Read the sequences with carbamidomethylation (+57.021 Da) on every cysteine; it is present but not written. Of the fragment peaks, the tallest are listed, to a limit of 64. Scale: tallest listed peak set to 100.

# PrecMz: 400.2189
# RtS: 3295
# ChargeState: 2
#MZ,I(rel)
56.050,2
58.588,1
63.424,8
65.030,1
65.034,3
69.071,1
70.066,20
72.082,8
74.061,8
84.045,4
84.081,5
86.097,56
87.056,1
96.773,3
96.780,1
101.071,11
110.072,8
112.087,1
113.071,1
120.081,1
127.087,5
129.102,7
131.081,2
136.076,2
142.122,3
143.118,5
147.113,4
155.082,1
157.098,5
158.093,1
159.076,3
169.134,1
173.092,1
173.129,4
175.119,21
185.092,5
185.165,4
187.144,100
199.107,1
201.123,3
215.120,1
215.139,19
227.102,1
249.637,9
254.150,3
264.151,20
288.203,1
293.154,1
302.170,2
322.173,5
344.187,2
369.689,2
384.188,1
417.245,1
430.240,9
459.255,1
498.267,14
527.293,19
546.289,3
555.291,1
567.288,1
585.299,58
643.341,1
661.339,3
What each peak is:
mz,ion
175.119,y1 +R
498.267,y4 +PPE
249.637,y4 2+
585.299,y5 +S
293.154,y5 2+
215.139,b2 +TI
302.170,b3 +S
158.093,y1-NH3
384.188,y3-NH3
567.288,y5-H2O
74.061,a1
187.144,a2
157.098,SP-CO internal
173.129,IS-CO internal
185.092,SP internal
199.107,PE-CO internal
201.123,IS internal
227.102,PE internal
70.066,Imm-P
84.045,Imm-E-H2O
86.097,Imm-L/I
112.087,Imm-R-NH3
Peptide: TISPPER
Confidence: uncertain

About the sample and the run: Experimental condition: organism: Synechococcus; treatment: cyanophage infection. Enzymatic digestion was performed using trypsin. Mass spectrometer: Q Exactive. Fragmentation method: HCD.